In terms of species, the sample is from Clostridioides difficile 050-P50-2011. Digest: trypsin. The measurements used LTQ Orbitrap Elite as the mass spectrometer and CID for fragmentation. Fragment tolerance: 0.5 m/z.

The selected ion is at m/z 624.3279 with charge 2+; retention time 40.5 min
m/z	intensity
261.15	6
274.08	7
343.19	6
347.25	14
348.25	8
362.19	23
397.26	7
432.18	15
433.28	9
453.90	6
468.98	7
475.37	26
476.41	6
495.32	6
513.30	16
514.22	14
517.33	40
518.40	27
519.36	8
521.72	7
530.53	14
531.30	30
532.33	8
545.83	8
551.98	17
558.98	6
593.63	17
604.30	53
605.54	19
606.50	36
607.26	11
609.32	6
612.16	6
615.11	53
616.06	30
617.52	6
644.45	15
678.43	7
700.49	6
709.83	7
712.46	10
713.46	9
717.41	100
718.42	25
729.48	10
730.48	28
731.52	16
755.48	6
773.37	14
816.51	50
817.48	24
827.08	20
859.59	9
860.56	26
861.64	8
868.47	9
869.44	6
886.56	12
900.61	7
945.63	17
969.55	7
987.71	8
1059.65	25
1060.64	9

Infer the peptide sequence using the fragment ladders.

Neutral precursor mass: 1246.641 Da, from m/z 624.3279 at charge 2+.

From a start of water plus a proton (19.018), the y ions read from the C-terminal end:
y2 261.15: +242.13 = a gap consistent with E + L/I, or K/Q + N
y3 362.19: +101.04 = T
y4 475.37: +113.18 = L/I
y5 604.30: +128.93 = E
y6 717.41: +113.11 = L/I
y7 816.51: +99.10 = V
y8 945.63: +129.12 = E
y9 1059.65: +114.02 = N
Step from the last y ion to MH+: 188.00 = a gap consistent with G + M, or S + T

Start at 1.007 (a proton) and follow the b series from the N-terminus:
b? 432.18: +431.17 = a stretch of undetermined residues
b? 531.30: +99.12 = V
b? 644.45: +113.15 = L/I
b? 773.37: +128.92 = E
b? 886.56: +113.19 = L/I
Going from the last b ion to the whole peptide (MH+ minus water): 343.08 = a stretch of undetermined residues

Putting the steps together: [188.00]NEVLELT[242.13]. This is not a full sequence. L is written for L/I.

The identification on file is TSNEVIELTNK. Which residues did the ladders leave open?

- TS: calculated 188.080, observed 188.00
- NK: calculated 242.138, observed 242.13
Calculated mass 1246.640 Da; observed 1246.641 Da.

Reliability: 99%
Interpreted peaks:
mz,ion
261.15,y2
362.19,y3
432.18,b4
475.37,y4
476.41,y4 iso1
513.30,b5-H2O
530.53,y9++
531.30,b5
532.33,b5 iso1
604.30,y5
615.11,precursor-H2O++
644.45,b6
700.49,y6-NH3
717.41,y6
718.42,y6 iso1
755.48,b7-H2O
773.37,b7
816.51,y7
817.48,y7 iso1
868.47,b8-H2O
886.56,b8
945.63,y8
969.55,b9-H2O
1059.65,y9
1060.64,y9 iso1